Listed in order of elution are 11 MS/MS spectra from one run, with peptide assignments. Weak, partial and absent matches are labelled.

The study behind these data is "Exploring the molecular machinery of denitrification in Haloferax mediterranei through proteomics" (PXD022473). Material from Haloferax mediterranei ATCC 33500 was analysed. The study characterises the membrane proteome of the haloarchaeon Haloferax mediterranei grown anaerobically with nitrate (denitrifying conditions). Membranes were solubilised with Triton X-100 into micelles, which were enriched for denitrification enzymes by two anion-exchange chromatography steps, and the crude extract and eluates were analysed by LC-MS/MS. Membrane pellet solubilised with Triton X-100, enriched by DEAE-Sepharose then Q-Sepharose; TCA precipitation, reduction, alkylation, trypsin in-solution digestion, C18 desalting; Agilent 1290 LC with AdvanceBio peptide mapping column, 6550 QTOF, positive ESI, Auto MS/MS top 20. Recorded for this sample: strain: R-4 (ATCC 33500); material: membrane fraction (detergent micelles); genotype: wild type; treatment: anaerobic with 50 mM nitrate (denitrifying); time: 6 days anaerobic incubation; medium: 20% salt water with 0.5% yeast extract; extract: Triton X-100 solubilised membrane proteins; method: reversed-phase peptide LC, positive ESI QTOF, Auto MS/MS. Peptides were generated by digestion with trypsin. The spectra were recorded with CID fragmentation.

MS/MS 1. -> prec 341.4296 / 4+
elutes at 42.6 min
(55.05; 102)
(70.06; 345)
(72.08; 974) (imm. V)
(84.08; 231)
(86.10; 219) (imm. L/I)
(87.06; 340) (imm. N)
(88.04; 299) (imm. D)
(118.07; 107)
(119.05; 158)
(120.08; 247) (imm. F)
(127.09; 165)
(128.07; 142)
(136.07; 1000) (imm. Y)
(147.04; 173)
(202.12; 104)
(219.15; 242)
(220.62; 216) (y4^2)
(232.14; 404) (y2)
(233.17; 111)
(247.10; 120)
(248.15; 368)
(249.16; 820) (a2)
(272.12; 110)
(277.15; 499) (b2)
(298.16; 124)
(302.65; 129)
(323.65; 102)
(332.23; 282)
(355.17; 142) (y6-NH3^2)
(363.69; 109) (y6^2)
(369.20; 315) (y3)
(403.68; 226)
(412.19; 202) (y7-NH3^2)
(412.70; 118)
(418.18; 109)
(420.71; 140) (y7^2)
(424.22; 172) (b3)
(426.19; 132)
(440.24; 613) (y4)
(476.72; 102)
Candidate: YLFVNDK(+43.01)AHGR
Certainty: 90%
Calculated monoisotopic mass: 1361.6840 Da
Error: +3.9 ppm
Species: Haloferax mediterranei

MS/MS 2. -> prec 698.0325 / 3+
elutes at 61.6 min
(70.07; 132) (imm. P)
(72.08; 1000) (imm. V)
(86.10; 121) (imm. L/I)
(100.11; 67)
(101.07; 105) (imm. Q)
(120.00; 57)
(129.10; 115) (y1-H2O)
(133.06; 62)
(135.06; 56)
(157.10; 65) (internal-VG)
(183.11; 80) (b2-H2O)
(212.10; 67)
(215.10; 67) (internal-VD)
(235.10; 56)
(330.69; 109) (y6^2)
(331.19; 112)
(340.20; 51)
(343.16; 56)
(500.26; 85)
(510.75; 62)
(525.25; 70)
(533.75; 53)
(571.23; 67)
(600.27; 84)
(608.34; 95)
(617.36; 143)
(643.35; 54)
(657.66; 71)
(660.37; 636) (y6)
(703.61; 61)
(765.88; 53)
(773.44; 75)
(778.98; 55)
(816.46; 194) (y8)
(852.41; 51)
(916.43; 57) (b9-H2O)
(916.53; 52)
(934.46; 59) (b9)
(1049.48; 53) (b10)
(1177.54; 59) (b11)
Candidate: LSAFETGEVDQVGVPSSK(+43.01)AK
Certainty: 35%
Close rivals: anything else (65%)

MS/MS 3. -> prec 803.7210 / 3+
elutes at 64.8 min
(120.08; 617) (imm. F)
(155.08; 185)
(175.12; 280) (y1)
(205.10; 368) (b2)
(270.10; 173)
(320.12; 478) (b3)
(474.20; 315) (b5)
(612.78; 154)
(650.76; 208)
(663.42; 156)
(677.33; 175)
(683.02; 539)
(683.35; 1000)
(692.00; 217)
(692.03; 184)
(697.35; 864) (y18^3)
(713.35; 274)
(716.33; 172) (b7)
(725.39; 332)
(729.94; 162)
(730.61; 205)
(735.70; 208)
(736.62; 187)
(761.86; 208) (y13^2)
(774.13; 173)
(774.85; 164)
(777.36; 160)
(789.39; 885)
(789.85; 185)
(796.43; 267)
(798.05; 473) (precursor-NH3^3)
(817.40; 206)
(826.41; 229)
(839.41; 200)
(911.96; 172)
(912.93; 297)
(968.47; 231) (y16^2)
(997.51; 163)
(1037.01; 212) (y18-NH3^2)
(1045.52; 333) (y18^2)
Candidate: FGDPGIEK(+43.01)TGENHYDVYVVAR
Certainty: 30%
Close rivals: anything else (70%)

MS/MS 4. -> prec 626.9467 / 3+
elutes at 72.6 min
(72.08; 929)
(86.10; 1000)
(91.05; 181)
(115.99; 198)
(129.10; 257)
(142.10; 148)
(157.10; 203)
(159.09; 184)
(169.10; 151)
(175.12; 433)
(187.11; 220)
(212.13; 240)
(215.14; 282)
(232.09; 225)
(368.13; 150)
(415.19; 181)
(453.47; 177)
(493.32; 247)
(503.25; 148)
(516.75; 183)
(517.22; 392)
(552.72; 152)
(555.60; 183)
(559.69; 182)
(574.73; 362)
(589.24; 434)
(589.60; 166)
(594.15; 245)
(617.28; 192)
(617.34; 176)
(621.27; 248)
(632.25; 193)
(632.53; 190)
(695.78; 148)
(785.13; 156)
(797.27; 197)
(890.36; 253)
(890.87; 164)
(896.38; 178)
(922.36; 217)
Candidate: none found

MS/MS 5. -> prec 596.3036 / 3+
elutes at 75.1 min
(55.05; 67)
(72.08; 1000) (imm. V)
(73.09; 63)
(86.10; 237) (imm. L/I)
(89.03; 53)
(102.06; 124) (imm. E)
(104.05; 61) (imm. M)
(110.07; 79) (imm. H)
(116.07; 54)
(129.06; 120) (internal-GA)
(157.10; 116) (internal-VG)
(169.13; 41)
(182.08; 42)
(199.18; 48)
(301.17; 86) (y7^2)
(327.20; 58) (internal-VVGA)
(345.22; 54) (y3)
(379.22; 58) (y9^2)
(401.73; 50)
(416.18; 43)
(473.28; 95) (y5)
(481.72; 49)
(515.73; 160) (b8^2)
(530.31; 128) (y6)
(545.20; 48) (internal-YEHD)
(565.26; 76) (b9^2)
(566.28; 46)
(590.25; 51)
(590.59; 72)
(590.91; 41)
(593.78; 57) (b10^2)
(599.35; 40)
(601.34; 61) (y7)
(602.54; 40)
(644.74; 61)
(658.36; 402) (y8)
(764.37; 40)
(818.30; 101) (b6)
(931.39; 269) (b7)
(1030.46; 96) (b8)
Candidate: (+43.01)-MYEHDVIVVGAGGAGLR
Certainty: 55%
Close rivals: anything else (45%)

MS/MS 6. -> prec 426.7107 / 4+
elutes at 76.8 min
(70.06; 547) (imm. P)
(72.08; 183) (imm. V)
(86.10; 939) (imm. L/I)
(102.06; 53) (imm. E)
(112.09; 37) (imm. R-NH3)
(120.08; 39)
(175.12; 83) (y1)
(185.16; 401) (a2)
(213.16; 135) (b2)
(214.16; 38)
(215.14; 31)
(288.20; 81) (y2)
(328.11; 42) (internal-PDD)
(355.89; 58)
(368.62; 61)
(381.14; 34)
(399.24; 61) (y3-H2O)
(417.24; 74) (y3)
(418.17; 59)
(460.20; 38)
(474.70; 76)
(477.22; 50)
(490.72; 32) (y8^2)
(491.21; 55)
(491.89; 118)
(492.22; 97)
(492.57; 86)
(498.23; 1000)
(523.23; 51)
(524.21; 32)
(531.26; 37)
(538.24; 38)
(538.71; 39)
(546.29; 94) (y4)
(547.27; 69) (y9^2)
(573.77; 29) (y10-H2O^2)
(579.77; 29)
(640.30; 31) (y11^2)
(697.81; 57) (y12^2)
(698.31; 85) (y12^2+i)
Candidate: IVPDDALGEPLEEIR + a calcium ion in place of two protons (+37.947 Da) (site open)
Certainty: 90%
Species: Haloferax mediterranei

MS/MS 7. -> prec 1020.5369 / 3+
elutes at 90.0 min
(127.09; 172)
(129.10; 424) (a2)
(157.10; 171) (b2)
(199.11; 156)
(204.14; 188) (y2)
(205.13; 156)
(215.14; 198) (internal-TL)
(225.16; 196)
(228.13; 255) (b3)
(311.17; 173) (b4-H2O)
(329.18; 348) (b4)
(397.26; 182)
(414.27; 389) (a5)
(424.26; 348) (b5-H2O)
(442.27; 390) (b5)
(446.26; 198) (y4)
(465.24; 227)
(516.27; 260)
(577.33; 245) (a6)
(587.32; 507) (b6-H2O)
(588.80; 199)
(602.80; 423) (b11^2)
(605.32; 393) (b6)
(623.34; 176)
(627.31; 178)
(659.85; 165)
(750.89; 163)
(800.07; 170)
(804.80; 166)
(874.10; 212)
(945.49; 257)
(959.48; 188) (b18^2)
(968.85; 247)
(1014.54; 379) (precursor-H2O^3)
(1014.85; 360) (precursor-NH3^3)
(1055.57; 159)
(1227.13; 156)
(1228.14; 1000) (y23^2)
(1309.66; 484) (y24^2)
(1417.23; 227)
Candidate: GVATLYPETIHIVTLADTGVEKPADLEGK with a sodium ion in place of a proton (+21.982 Da); the site is not settled
Certainty: 40%
Close rivals: anything else (60%)

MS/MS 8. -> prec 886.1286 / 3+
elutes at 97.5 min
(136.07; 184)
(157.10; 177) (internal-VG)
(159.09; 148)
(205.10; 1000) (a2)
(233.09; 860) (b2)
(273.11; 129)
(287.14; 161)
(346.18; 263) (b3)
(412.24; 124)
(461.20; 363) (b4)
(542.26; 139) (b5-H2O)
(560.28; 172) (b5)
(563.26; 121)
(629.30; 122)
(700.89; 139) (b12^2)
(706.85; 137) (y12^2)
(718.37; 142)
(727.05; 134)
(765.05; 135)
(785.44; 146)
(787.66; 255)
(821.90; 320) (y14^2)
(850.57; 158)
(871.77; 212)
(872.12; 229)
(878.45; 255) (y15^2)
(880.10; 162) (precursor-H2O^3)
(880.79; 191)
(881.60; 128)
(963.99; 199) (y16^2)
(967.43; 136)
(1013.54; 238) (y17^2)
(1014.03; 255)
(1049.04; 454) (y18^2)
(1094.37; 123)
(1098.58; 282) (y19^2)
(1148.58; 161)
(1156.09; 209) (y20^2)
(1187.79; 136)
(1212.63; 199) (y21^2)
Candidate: TMLDVAVK(+43.01)LTERPVEVGEDDLQR
Certainty: 40%
Close rivals: anything else (60%)

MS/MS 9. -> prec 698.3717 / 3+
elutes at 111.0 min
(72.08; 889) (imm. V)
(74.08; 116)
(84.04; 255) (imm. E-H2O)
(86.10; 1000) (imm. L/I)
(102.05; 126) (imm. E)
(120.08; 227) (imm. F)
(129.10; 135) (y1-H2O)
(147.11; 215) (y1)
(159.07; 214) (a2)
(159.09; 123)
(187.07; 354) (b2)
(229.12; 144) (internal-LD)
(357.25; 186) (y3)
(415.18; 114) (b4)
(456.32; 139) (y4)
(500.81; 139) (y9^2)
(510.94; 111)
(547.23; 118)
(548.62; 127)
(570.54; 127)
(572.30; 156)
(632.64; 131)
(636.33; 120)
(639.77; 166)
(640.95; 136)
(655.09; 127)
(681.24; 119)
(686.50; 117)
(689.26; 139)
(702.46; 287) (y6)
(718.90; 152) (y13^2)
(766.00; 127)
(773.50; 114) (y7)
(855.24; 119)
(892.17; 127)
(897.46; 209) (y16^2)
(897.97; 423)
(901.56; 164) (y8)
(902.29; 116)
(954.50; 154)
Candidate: DALDIEEGDLVQAFVVPIK plus a sodium ion in place of a proton (+21.982 Da), site not determined
Certainty: 90%
Species: Haloferax mediterranei

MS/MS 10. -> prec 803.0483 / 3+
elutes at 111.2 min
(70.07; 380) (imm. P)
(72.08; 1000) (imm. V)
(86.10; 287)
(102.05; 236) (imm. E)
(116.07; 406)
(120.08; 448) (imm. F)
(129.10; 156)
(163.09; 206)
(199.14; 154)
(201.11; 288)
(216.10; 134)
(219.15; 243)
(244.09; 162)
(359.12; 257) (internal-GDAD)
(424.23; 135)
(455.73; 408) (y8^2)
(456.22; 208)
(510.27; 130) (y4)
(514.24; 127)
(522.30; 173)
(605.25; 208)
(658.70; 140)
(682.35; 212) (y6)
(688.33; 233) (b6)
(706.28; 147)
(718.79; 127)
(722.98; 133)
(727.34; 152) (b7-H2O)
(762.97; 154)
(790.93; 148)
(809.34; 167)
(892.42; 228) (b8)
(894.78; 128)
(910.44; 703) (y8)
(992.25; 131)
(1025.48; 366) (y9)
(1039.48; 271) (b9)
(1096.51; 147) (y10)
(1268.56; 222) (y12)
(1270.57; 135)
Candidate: TVEQMVGFFVGDADPMTASTFR picked at isotope +1
Certainty: 90%
Calculated monoisotopic mass: 2405.1032 Da
Species: Haloferax mediterranei

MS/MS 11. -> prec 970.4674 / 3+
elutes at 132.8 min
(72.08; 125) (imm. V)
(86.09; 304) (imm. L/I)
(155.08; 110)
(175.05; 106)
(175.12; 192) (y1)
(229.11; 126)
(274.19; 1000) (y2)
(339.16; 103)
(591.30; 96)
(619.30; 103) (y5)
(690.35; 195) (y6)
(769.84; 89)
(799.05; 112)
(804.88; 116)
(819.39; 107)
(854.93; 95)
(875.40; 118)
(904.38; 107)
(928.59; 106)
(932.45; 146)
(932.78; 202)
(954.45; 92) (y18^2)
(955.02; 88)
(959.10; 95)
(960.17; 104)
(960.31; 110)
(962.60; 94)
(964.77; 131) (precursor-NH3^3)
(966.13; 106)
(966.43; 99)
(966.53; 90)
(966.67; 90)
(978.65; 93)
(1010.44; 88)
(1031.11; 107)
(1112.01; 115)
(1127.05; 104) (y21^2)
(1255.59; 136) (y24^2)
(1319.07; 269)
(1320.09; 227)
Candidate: NGDIDAAFVVGGWPVGAIEELAATEDVR and a potassium ion in place of a proton (+37.956 Da), position not fixed by the fragments
Certainty: 40%
Close rivals: anything else (60%)